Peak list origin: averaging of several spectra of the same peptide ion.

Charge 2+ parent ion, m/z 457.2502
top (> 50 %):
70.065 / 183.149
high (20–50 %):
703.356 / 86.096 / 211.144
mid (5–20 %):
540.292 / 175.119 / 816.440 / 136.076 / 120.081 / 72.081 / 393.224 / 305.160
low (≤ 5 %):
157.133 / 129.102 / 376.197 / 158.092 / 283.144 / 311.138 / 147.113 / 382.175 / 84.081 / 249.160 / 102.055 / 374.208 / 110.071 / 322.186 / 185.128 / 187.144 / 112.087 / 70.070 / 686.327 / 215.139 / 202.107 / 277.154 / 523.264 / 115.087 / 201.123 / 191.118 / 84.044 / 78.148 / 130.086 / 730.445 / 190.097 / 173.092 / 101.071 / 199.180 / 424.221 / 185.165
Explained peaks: 70.065 -> immonium P, 183.149 -> a2, 703.356 -> y5, 86.096 -> immonium L/I, 211.144 -> b2, 540.292 -> y4, 175.119 -> y1, 816.440 -> y6, 136.076 -> immonium Y, 120.081 -> immonium F, 393.224 -> y3, 305.160 -> y2-NH3, 376.197 -> y3-NH3, 158.092 -> y1-NH3, 283.144 -> YF-CO internal, 311.138 -> YF internal, 382.175 -> YFA internal, 249.160 -> LY-CO internal, 374.208 -> b3, 322.186 -> y2, 112.087 -> immonium R-NH3, 686.327 -> y5-NH3, 277.154 -> LY internal, 523.264 -> y4-NH3, 424.221 -> LYF internal
Proposed peptide: PLYFAFR, 99%
Modifications: none; Chemical formula: C47H64N10O9; Share of listed intensity explained: 89%; Backbone bonds with an ion: 6 of 6; Species: Escherichia coli; Residues whose order the peaks leave open: none

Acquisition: The biological source of the sample is Escherichia coli. The peptide ions were fragmented by HCD.